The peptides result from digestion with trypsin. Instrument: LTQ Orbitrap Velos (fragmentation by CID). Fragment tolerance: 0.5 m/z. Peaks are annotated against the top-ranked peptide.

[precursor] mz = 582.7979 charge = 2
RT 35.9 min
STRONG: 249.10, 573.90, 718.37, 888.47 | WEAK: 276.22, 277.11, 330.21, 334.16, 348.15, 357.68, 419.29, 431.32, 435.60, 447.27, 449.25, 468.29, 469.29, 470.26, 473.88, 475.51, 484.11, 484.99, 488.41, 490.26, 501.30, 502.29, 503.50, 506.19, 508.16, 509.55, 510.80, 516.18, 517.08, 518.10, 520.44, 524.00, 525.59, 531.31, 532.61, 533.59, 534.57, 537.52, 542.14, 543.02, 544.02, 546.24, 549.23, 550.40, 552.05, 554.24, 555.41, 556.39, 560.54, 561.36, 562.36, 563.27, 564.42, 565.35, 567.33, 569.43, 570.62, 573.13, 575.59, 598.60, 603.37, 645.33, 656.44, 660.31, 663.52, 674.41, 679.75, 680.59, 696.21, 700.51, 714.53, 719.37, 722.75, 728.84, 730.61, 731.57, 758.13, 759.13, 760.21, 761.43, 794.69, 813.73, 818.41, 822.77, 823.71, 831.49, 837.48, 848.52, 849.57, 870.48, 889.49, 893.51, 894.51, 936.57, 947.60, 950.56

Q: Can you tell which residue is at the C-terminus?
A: R, arginine.

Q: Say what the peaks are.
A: 249.10 (a2), 276.22 (y2), 277.11 (b2), 334.16 (b3), 419.29 (a4), 447.27 (b4), 502.29 (y4), 562.36 (b5), 563.27 (b5+i), 573.90 (p-18^2), 603.37 (y5), 645.33 (b6-18), 718.37 (y6), 719.37 (y6+i), 831.49 (y7), 870.48 (y8-18), 888.47 (y8), 889.49 (b8)

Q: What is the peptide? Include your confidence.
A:
  YIGIDTPETR - confident, 99%

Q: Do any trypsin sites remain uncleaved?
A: It has none.

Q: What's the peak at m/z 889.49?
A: It is b8 at m/z 889.49: the first 8 residues (YIGIDTPE), charge 1+.